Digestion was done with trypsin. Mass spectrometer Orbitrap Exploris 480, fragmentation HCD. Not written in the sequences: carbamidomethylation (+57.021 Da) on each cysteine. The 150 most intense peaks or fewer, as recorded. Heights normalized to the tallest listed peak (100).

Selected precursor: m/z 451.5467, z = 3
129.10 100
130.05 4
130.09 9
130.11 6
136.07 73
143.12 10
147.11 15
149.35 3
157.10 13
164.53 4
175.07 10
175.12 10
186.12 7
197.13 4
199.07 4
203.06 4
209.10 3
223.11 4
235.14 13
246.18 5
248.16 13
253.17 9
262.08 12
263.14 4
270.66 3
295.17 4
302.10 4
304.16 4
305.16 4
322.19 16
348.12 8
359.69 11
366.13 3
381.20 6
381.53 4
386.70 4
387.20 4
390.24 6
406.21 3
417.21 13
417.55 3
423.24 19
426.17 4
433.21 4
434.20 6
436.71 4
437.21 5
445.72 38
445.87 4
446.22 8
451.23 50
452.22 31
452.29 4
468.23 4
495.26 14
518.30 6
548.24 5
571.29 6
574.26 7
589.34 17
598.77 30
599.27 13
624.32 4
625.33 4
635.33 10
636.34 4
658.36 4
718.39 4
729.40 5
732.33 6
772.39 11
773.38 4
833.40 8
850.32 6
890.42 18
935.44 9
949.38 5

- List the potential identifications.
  {"GVTCYHSSNVTK": "99%"}

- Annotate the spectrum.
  {"129.10": "a2", "136.07": "Y immonium", "598.77": "y10++", "147.11": "y1", "599.27": "y10++ M+1", "248.16": "y2", "157.10": "b2", "262.08": "int. TC", "772.39": "y7", "635.33": "y6", "175.07": "int. SS", "130.09": "y1-NH3", "130.11": "a2 M+1", "548.24": "y9++", "636.34": "y6 M+1", "426.17": "int. HSSN", "387.20": "y7++ M+1", "386.70": "y7++", "468.23": "y8++", "445.87": "parent-NH3+++"}

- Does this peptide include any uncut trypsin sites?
  The peptide contains none.